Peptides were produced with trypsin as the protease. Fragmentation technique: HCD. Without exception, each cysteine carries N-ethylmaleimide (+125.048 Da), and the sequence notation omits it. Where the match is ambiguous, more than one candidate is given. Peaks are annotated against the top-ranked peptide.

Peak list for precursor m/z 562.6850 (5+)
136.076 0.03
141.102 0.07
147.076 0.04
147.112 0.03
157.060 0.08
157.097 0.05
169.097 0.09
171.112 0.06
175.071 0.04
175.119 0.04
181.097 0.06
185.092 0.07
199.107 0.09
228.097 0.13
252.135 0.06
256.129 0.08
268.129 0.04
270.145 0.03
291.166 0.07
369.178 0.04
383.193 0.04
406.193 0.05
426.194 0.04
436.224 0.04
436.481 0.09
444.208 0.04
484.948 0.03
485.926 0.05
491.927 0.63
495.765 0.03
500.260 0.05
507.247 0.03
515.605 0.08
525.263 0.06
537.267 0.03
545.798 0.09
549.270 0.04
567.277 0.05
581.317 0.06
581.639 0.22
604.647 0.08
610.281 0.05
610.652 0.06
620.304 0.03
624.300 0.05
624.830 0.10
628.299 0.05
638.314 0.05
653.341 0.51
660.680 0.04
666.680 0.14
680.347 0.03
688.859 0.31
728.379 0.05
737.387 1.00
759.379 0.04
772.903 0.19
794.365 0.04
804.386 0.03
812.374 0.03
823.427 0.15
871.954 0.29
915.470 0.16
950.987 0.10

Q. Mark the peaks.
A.
175.119,y1
545.798,y9^2+
581.317,y10^2+
624.830,y11^2+
653.341,y12^2+
688.859,y13^2+
737.387,y14^2+
491.927,y14^3+
772.903,y15^2+
515.605,y15^3+
823.427,y16^2+
871.954,y17^2+
581.639,y17^3+
915.470,y18^2+
610.652,y18^3+
950.987,y19^2+
666.680,y20^3+
175.071,b2
444.208,b5
812.374,b9
680.347,y13-17^2+
728.379,y14-18^2+
157.060,b2-18
228.097,b3-18
426.194,b5-18
610.281,b7-18
794.365,b9-18
147.076,a2
141.102,int. AP-28
157.097,int. PS-28
169.097,int. AP
171.112,int. PT-28
181.097,int. PT-18
185.092,int. PS
199.107,int. PT
252.135,int. APT-18
256.129,int. SAP
270.145,int. APT
369.178,int. PSPS
383.193,int. PTPS
525.263,int. PASPTA
537.267,int. PSPSPA
567.277,int. PTPSPS

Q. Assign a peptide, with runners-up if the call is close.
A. SSAPTPSPSPASPTAPAGSATSHVHRPTR
Confidence in the match: very high

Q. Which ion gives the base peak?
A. m/z 737.387 is assigned as y14^2+, that is, the last 14 residues (PAGSATSHVHRPTR), charge 2+.

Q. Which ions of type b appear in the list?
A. b2, b5 and b9.

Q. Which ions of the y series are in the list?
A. y1, y9, y10, y11, y12, y13, y14, y15, y16, y17, y18, y19 and y20.

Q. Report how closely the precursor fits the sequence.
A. Referenced to the computed m/z of 562.6853, the error is -0.6 ppm.